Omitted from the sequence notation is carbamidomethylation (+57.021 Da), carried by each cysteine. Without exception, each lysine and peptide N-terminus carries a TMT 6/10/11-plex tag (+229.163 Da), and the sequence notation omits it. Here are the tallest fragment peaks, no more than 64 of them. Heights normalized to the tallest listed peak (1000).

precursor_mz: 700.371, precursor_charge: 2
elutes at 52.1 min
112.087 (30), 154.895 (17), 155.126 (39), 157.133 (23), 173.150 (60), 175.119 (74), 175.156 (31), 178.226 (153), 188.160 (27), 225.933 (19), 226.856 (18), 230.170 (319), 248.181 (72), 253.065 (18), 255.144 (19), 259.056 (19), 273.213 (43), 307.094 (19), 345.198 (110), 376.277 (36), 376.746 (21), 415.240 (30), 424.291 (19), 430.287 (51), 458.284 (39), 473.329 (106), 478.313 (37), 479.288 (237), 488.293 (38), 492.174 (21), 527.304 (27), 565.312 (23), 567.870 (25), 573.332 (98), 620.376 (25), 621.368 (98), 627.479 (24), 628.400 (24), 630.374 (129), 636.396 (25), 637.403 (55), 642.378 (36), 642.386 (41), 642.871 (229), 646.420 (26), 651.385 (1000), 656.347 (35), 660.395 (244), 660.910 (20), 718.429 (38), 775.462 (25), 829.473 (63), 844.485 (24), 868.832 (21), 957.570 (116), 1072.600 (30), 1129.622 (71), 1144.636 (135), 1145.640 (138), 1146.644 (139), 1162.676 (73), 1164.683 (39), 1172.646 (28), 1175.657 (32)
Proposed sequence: DIS(ph)ENKR - high, 99%
Modified residues: phosphorylation on S3; Elemental formula: C50[13C]8H101N14[15N]2O21P; Calculated mass: 1398.7274 Da; Explained intensity: 43%; Cleavages seen: 5 of 6; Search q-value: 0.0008; Source protein: Heat shock cognate 71 kDa protein (Hspa8, P63017); Position in protein: 252-258; Taxon: Mus musculus; Precursor neutral mass: 1398.727 Da; Stretches of unproven order: N5-K6
Assignments:
112.087 (30) [imm R-NH3], 154.895 (17) [none], 155.126 (39) [none], 157.133 (23) [none], 173.150 (60) [none], 175.119 (74) [y1], 175.156 (31) [none], 178.226 (153) [none], 188.160 (27) [none], 225.933 (19) [none], 226.856 (18) [none], 230.170 (319) [intact tag], 248.181 (72) [none], 253.065 (18) [none], 255.144 (19) [none], 259.056 (19) [none], 273.213 (43) [none], 307.094 (19) [none], 345.198 (110) [b1], 376.277 (36) [none], 376.746 (21) [none], 415.240 (30) [none], 424.291 (19) [none], 430.287 (51) [a2], 458.284 (39) [b2], 473.329 (106) [none], 478.313 (37) [none], 479.288 (237) [y6-H3PO4²⁺], 488.293 (38) [none], 492.174 (21) [none], 527.304 (27) [b3-H3PO4], 565.312 (23) [none], 567.870 (25) [none], 573.332 (98) [none], 620.376 (25) [none], 621.368 (98) [none], 627.479 (24) [none], 628.400 (24) [none], 630.374 (129) [none], 636.396 (25) [none], 637.403 (55) [none], 642.378 (36) [none], 642.386 (41) [none], 642.871 (229) [none], 646.420 (26) [y3], 651.385 (1000) [precursor-H3PO4²⁺], 656.347 (35) [b4-H3PO4], 660.395 (244) [none], 660.910 (20) [none], 718.429 (38) [none], 775.462 (25) [y4], 829.473 (63) [none], 844.485 (24) [y5-H3PO4], 868.832 (21) [none], 957.570 (116) [y6-H3PO4], 1072.600 (30) [none], 1129.622 (71) [none], 1144.636 (135) [none], 1145.640 (138) [none], 1146.644 (139) [none], 1162.676 (73) [none], 1164.683 (39) [none], 1172.646 (28) [none], 1175.657 (32) [none]

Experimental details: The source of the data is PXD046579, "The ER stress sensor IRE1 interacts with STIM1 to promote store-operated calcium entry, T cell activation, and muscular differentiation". This sample is of Mus musculus origin. Experimental condition: strain: mouse embryonic fibroblasts; material: cells; medium: 25 mM glucose medium; extract: Fe-NTA phosphopeptide enrichment; mixed genotypes: IRE1 knockout and IRE1 knockout with IRE1-HA re-expression. Enzymatic digestion was performed using trypsin. The peptide ions were fragmented by HCD; the mass spectrometer was Orbitrap Fusion Lumos.